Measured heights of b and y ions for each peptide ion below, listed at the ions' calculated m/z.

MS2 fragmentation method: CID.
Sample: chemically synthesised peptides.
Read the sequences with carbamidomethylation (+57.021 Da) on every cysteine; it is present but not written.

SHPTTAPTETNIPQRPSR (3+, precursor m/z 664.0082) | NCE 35
	225.098:0.09 = b2+
	698.371:0.04 = y12++
	733.889:0.01 = y13++
	784.413:0.02 = y14++
	834.937:0.01 = y15++
	883.463:1.00 = y16++

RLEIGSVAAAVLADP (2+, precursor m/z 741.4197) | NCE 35
	231.098:0.07 = y2+
	399.235:0.10 = b3+
	415.219:0.12 = y4+
	449.261:0.03 = b9++
	484.780:0.09 = b10++
	512.319:0.04 = b4+
	514.287:0.06 = y5+
	534.314:0.49 = b11++
	569.341:0.08 = b5+
	585.324:0.02 = y6+
	590.856:0.55 = b12++
	626.375:0.48 = b13++
	656.361:0.05 = y7+
	683.888:1.00 = b14++
	727.398:0.06 = y8+
	755.441:0.11 = b7+
	826.467:0.09 = y9+
	897.515:0.10 = b9+
	968.552:0.25 = b10+
	970.520:0.01 = y11+
	1067.621:0.43 = b11+
	1180.705:0.09 = b12+
	1251.742:0.19 = b13+
	1366.769:0.12 = b14+

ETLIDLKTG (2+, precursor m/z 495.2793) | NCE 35
	177.087:0.08 = y2+
	231.098:0.03 = b2+
	305.182:0.35 = y3+
	323.692:0.02 = y6++
	344.182:0.05 = b3+
	380.234:0.07 = y7++
	418.266:0.22 = y4+
	430.758:0.02 = y8++
	457.266:0.14 = b4+
	533.293:1.00 = y5+
	572.293:0.04 = b5+
	646.377:0.23 = y6+
	685.377:0.05 = b6+
	759.461:0.12 = y7+
	813.472:0.07 = b7+

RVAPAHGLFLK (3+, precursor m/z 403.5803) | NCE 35
	130.602:0.07 = y2++
	147.113:0.08 = y1+
	212.637:0.02 = b4++
	260.197:0.03 = y2+
	316.685:0.33 = b6++
	327.214:0.10 = b3+
	345.196:0.54 = b7++
	357.719:0.32 = y6++
	393.237:0.01 = y7++
	407.265:0.02 = y3+
	441.763:0.03 = y8++
	475.272:1.00 = b9++
	477.282:0.02 = y9++
	495.304:0.59 = b5+
	520.349:0.05 = y4+
	531.814:0.18 = b10++
	577.371:0.44 = y5+
	632.363:0.02 = b6+
	714.430:0.05 = y6+

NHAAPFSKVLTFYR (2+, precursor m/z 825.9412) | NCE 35
	252.109:0.09 = b2+
	323.146:0.18 = b3+
	338.182:0.01 = y2+
	394.183:0.17 = b4+
	485.251:0.03 = y3+
	586.298:0.05 = y4+
	629.353:0.05 = y10++
	638.305:0.02 = b6+
	664.872:0.05 = y11++
	699.382:0.06 = y5+
	700.390:0.12 = y12++
	725.337:0.02 = b7+
	768.920:0.14 = y13++
	798.451:0.08 = y6+
	853.432:0.02 = b8+
	926.546:0.04 = y7+
	952.500:0.01 = b9+
	1013.578:0.06 = y8+
	1065.584:0.03 = b10+
	1160.646:0.03 = y9+
	1166.632:0.01 = b11+
	1257.699:1.00 = y10+
	1313.700:0.01 = b12+
	1328.736:0.36 = y11+
	1399.773:0.25 = y12+
	1476.763:0.02 = b13+

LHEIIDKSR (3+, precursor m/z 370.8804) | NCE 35
	175.119:0.07 = y1+
	195.627:0.12 = y3++
	251.150:0.51 = b2+
	253.140:0.12 = y4++
	262.151:0.26 = y2+
	309.682:0.12 = y5++
	361.198:0.07 = b6++
	380.193:0.12 = b3+
	390.246:0.21 = y3+
	425.245:0.05 = b7++
	430.745:0.77 = y7++
	468.761:0.05 = b8++
	493.277:0.26 = b4+
	499.275:1.00 = y8++
	505.273:0.37 = y4+
	606.361:0.05 = b5+
	618.357:0.12 = y5+
	721.388:0.07 = b6+
	731.441:0.05 = y6+